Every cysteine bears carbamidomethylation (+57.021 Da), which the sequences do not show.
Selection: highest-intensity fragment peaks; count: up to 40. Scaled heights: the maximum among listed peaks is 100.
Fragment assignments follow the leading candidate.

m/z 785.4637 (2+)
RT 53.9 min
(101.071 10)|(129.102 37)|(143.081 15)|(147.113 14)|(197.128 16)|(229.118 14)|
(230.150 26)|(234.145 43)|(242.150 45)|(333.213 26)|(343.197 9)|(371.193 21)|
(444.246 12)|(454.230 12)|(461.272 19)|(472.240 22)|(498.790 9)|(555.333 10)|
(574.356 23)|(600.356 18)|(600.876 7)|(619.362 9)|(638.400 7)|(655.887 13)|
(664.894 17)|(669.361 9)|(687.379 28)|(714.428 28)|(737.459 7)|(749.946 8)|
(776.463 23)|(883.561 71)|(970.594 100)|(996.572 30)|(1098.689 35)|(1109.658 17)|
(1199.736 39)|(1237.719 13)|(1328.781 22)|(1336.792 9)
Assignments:
m/z 147.113: y1 +K
m/z 234.145: y2 +S
m/z 333.213: y3 +V
m/z 461.272: y4 +Q
m/z 574.356: y5 +L
m/z 883.561: y8 +PVI
m/z 970.594: y9 +S
m/z 1098.689: y10 +K
m/z 1199.736: y11 +T
m/z 1328.781: y12 +E
m/z 664.894: y12++
m/z 714.428: y13++ +V
m/z 749.946: y14++ +A
m/z 143.081: b2 +AA
m/z 242.150: b3 +V
m/z 371.193: b4 +E
m/z 472.240: b5 +T
m/z 996.572: b10
m/z 498.790: b10++
m/z 1109.658: b11 +L
m/z 555.333: b11++
m/z 1237.719: b12 +Q
m/z 619.362: b12++
m/z 1336.792: b13 +V
m/z 129.102: y1-H2O
m/z 444.246: y4-NH3
m/z 655.887: y12-H2O++
m/z 454.230: b5-H2O
m/z 669.361: b7-H2O
m/z 343.197: a4
m/z 776.463: precursor-H2O++
m/z 197.128: PV internal
m/z 229.118: VE internal
m/z 230.150: TK internal
m/z 101.071: imm(Q)
Peptide: AAVETKSPVILQVSK
Assignment confidence: 0.99
Mods: none
Elemental formula: C70H124N18O22
Explained intensity: 92%
Precursor neutral mass: 1568.913 Da
Order taken from the database: P8-I10

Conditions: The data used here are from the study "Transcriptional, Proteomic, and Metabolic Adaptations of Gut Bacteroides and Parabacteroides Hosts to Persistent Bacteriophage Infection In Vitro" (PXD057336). The proteins underwent trypsin digestion. Recorded with HCD fragmentation (instrument: Orbitrap Exploris 480).